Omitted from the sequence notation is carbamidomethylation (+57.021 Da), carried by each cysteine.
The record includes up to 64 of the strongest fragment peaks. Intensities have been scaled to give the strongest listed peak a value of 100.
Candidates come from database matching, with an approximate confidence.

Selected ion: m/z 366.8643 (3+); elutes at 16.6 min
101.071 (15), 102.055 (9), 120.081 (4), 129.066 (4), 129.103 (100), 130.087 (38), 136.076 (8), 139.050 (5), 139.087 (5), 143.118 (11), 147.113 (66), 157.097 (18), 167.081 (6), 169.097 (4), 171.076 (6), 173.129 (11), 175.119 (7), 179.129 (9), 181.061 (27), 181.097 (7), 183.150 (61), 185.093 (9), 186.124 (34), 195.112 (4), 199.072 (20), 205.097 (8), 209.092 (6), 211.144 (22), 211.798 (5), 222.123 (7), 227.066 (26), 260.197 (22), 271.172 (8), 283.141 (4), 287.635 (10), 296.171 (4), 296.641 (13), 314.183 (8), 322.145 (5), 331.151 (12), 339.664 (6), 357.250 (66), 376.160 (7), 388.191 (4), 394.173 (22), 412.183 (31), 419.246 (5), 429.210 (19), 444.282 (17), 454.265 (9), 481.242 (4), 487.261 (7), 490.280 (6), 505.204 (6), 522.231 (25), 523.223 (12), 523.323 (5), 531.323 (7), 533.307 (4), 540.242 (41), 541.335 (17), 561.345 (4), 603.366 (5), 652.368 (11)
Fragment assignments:
m/z 129.103: y1-H2O+
m/z 357.250: y3+
m/z 147.113: y1+
m/z 540.242: b5-H2O+
m/z 130.087: y1-NH3+
m/z 412.183: b4-H2O+
m/z 227.066: b2-H2O+
m/z 260.197: y2+
m/z 429.210: internal DGKQ
m/z 444.282: y4+
m/z 541.335: y5+
m/z 101.071: Q immonium
m/z 652.368: y6-NH3+
m/z 102.055: a1+
m/z 179.129: y3++
m/z 271.172: y5++
m/z 314.183: internal GKQ
m/z 419.246: y8-NH3++
m/z 523.323: y5-H2O+
Suggested sequence: EDGKQPSPIK (confident)
PTMs: none
Monoisotopic mass: 1097.5717 Da
Matched intensity: 52%
Cleavages seen: 5 of 9
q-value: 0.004
From protein: Delta-lactam-biosynthetic de-N-acteylase (CD630_14300, Q18BV2)
Organism: Clostridioides difficile

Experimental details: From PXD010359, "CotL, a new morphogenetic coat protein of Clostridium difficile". Sample origin: Clostridioides difficile 630. Recorded for this sample: strain: 630; material: spores; extract: total spore proteins, urea 8 M. Protein digestion was performed with trypsin. The fragmentation method was HCD, and the measurements were made on Q Exactive HF.